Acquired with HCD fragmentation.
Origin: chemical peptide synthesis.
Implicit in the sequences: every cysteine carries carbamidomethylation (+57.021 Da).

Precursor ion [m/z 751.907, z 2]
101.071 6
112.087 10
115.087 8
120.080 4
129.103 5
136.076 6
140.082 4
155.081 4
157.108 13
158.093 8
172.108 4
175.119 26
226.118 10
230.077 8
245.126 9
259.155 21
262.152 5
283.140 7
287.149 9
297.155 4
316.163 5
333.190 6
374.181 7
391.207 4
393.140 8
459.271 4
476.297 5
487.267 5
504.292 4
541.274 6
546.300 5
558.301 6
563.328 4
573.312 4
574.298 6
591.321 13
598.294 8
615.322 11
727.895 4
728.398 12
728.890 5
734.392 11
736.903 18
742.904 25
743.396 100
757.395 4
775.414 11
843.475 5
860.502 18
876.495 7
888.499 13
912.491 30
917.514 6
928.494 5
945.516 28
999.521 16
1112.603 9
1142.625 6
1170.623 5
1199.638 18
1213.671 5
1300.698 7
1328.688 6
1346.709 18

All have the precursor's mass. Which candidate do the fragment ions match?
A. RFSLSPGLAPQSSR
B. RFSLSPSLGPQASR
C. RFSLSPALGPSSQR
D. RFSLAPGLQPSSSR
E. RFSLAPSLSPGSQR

B, i.e. RFSLSPSLGPQASR. How many b and y ions match? 12 for A, 19 for B, 11 for C, 10 for D and 9 for E.

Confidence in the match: confident
Identified fragments: 101.07 = imm. Q; 112.09 = imm. R-NH3; 120.08 = imm. F; 155.08 = internal GP; 157.11 = y1-H2O; 158.09 = y1-NH3; 175.12 = y1; 226.12 = internal PQ; 245.13 = y2-NH3; 262.15 = y2; 283.14 = internal GPQ; 287.15 = b2-NH3; 297.16 = internal PQA; 316.16 = y3-NH3; 333.19 = y3; 374.18 = b3-NH3; 391.21 = b3; 476.30 = a4; 487.27 = b4-NH3; 504.29 = b4; 541.27 = y5-NH3; 558.30 = y5; 563.33 = a5; 573.31 = b5-H2O; 574.30 = b5-NH3; 591.32 = b5; 598.29 = y6-NH3; 615.32 = y6; 728.40 = y7; 742.90 = precursor-H2O 2+; 743.40 = precursor-NH3 2+; 757.40 = b7-H2O; 775.41 = b7; 860.50 = a8; 888.50 = b8; 912.49 = y9; 928.49 = b9-NH3; 945.52 = b9; 999.52 = y10; 1112.60 = y11; 1142.63 = a11; 1170.62 = b11; 1199.64 = y12; 1300.70 = a13; 1328.69 = b13; 1346.71 = y13